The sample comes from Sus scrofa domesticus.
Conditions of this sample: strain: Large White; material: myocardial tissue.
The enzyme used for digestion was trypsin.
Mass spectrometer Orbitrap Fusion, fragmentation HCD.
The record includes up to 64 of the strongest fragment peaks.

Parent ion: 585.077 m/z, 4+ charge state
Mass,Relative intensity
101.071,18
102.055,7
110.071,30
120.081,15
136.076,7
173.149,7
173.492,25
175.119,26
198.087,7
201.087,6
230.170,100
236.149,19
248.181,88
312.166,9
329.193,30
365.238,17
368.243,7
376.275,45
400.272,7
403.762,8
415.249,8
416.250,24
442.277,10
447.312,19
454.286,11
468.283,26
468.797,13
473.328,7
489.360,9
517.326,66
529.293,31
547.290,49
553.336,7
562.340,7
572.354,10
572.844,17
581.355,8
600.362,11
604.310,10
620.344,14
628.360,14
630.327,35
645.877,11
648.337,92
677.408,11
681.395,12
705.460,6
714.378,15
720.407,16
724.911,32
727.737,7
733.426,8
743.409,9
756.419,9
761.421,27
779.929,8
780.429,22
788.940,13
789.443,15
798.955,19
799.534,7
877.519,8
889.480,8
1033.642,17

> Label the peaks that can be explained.
immonium Q: 101.071
immonium E: 102.055
immonium H: 110.071
y1+: 175.119
internal AE: 201.087
whole tag: 230.170
y3-NH3+: 312.166
y3+: 329.193
y5++: 400.272
b1+: 416.250
y4+: 442.277
y6++: 468.797
y7++: 517.326
b2+: 547.290
y8-NH3++: 572.844
y8++: 581.355
a3+: 620.344
b3-H2O+: 630.327
y9++: 645.877
b3+: 648.337
y10++: 681.395
internal PHK(tmt)I: 705.460
y11++: 724.911
a4+: 733.426
b4-H2O+: 743.409
b4+: 761.421
y12-H2O++: 779.929
y12-NH3++: 780.429
y12++: 788.940
y12++ M+1: 789.443
y5+: 799.534
b5+: 889.480
y7+: 1033.642

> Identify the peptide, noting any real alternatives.
(tmt)-WMTIQSAEQPHK(tmt)IPGR
Match probability: 0.99

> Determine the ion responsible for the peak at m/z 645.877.
The peak at m/z 645.877 is the ion y9++, which here means the last 9 residues (EQPHKIPGR), charge 2+.

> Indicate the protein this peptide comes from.
NADH dehydrogenase [ubiquinone] iron-sulfur protein 5 (NDUFS5, A0A4X1VX77), residues 17 to 32.